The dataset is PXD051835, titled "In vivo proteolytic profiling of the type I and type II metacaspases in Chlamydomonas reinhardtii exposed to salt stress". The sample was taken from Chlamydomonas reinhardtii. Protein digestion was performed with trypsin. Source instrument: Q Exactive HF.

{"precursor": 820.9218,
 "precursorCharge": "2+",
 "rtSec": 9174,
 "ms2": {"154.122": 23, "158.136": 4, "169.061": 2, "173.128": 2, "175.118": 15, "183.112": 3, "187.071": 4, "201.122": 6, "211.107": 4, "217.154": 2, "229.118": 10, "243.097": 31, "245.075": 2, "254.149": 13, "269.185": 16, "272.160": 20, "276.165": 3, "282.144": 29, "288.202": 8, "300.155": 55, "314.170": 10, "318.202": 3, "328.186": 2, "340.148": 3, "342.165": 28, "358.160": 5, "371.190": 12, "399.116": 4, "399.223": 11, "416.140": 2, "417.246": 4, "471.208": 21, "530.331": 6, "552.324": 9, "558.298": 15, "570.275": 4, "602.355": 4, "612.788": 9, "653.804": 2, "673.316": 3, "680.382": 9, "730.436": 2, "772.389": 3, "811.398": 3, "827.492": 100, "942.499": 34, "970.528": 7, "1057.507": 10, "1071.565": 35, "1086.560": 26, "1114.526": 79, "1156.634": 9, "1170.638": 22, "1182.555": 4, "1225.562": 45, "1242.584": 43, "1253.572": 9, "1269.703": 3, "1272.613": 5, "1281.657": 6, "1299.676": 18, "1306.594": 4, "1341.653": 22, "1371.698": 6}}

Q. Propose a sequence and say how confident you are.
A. [+42.0106]-AEVEVEDPSIIELR
Match confidence: near certain, 99%

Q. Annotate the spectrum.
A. 175.118 (y(1)); 243.097 (b(2)); 288.202 (y(2)); 314.170 (a(3)); 328.186 (int VEV); 340.148 (int EVE-18); 342.165 (b(3)); 358.160 (int EVE); 417.246 (y(3)); 471.208 (b(4)); 530.331 (y(4)); 570.275 (b(5)); 827.492 (y(7)); 1071.565 (y(9)); 1170.638 (y(10)); 1281.657 (y(11)-18); 1299.676 (y(11))

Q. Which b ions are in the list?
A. b2, b3, b4 and b5.